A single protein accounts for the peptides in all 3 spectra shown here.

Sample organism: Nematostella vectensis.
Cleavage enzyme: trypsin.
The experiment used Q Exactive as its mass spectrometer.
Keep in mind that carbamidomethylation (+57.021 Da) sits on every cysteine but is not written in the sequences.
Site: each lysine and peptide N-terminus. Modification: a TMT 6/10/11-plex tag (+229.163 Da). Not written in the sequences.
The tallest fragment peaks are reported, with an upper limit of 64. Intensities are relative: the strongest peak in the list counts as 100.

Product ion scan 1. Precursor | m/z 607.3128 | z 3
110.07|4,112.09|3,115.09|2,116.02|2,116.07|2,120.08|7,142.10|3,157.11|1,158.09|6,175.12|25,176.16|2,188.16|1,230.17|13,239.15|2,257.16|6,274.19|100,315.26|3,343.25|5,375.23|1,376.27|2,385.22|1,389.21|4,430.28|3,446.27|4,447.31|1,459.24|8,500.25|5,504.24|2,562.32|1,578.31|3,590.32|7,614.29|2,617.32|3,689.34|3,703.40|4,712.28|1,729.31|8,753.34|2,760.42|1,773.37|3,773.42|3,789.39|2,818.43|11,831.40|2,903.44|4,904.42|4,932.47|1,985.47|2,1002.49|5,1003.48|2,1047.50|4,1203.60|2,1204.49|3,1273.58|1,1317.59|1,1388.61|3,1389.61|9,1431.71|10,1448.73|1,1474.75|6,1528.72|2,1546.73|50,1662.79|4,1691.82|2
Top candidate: LSCLDNDRLDDVR (secure)
Peak assignments: 274.19 -> y2 | 1546.73 -> b11 | 175.12 -> y1 | 230.17 -> whole tag | 818.43 -> b5 | 1431.71 -> b10 | 590.32 -> b3 | 257.16 -> y2-NH3 | 158.09 -> y1-NH3 | 1002.49 -> y8 | 500.25 -> internal DRLD | 343.25 -> b1 | 389.21 -> y3 | 1047.50 -> b7 | 703.40 -> b4 | 773.42 -> y6 | 112.09 -> immonium R-NH3 | 315.26 -> a1 | 430.28 -> b2 | 617.32 -> y5 | 1203.60 -> b8 | 985.47 -> y8-NH3 | 504.24 -> y4 | 1528.72 -> b11-H2O | 562.32 -> a3 | 385.22 -> internal DRL | 157.11 -> y1-H2O | 932.47 -> b6

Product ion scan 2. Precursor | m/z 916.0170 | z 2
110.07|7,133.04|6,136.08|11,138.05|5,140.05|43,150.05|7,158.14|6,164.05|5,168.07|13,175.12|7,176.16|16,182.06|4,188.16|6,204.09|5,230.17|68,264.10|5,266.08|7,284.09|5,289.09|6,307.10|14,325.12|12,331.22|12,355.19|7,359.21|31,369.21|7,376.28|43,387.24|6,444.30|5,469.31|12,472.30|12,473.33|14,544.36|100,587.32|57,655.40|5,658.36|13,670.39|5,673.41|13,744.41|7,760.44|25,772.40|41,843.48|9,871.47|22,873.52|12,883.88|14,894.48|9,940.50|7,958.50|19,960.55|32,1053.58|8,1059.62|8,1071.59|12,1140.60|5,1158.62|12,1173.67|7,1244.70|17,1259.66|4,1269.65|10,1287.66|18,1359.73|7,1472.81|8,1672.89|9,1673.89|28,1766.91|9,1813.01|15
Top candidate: ELDANVSLSEPAK (secure)
Peak assignments: 544.36 -> y3 | 230.17 -> whole tag | 587.32 -> b3 | 376.28 -> y1 | 772.40 -> b5 | 960.55 -> y7 | 359.21 -> b1 | 760.44 -> y5 | 871.47 -> b6 | 958.50 -> b7 | 1287.66 -> b10 | 1244.70 -> y10 | 658.36 -> b4 | 673.41 -> y4 | 331.22 -> a1 | 1071.59 -> b8 | 472.30 -> b2 | 1158.62 -> b9 | 873.52 -> y6 | 1269.65 -> b10-H2O | 843.48 -> a6 | 1059.62 -> y8 | 1053.58 -> b8-H2O | 1472.81 -> y12 | 1359.73 -> y11 | 940.50 -> b7-H2O | 1173.67 -> y9 | 744.41 -> a5 | 1140.60 -> b9-H2O | 655.40 -> y4-H2O | 444.30 -> a2 | 1259.66 -> a10

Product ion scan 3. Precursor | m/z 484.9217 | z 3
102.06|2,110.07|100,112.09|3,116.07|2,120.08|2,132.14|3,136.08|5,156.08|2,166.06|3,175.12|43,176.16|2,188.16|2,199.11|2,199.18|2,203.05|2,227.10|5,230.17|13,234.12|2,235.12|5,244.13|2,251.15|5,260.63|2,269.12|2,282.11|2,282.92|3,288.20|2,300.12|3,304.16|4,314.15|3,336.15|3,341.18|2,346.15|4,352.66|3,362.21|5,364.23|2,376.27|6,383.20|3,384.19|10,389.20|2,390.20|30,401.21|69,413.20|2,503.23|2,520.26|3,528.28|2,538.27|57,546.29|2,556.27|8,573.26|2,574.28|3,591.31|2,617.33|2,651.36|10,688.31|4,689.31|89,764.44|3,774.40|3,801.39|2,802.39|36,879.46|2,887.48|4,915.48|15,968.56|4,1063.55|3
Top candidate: CPSDLIHPER (secure)
Peak assignments: 110.07 -> immonium H | 689.31 -> b4 | 401.21 -> y3 | 538.27 -> y4 | 175.12 -> y1 | 802.39 -> b5 | 390.20 -> b1 | 915.48 -> b6 | 230.17 -> whole tag | 384.19 -> y3-NH3 | 651.36 -> y5 | 556.27 -> b3-H2O | 235.12 -> internal HP | 362.21 -> a1 | 227.10 -> internal PE | 251.15 -> internal IH | 304.16 -> y2 | 887.48 -> a6 | 112.09 -> immonium R-NH3 | 574.28 -> b3 | 300.12 -> internal PSD | 520.26 -> y4-H2O | 774.40 -> a5 | 383.20 -> y3-H2O | 1063.55 -> y9 | 764.44 -> y6 | 199.11 -> internal PE-CO | 260.63 -> y4-H2O(2+) | 546.29 -> a3 | 879.46 -> y7 | 364.23 -> internal LIH | 413.20 -> internal PSDL | 102.06 -> immonium E | 282.11 -> internal PSD-H2O

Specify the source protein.
HEPN domain-containing protein (NEMVEDRAFT_v1g199235, A7RMC3).